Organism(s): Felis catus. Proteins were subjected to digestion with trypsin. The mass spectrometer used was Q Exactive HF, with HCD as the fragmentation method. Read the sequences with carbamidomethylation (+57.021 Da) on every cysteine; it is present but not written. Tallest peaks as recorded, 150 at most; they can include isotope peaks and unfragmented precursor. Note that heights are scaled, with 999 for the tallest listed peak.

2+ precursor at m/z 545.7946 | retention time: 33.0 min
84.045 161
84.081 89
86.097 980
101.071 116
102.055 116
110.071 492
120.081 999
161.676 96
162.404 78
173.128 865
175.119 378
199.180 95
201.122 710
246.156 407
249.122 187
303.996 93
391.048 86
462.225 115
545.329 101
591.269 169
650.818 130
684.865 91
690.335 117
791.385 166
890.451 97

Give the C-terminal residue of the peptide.
Arginine, written R.

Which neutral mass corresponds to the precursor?
It is 1089.575 Da, since (m/z − 1.00728) × 2 gives that value.

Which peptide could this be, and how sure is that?
SLVTVETDAR (prob. 0.99)

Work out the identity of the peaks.
immonium L/I at 86.097; a2 at 173.128; b2 at 201.122; y2 at 246.156; y1 at 175.119; y5 at 591.269; y7 at 791.385; immonium E-H2O at 84.045; y6 at 690.335; immonium E at 102.055; y4 at 462.225; y8 at 890.451

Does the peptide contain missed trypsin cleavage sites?
None.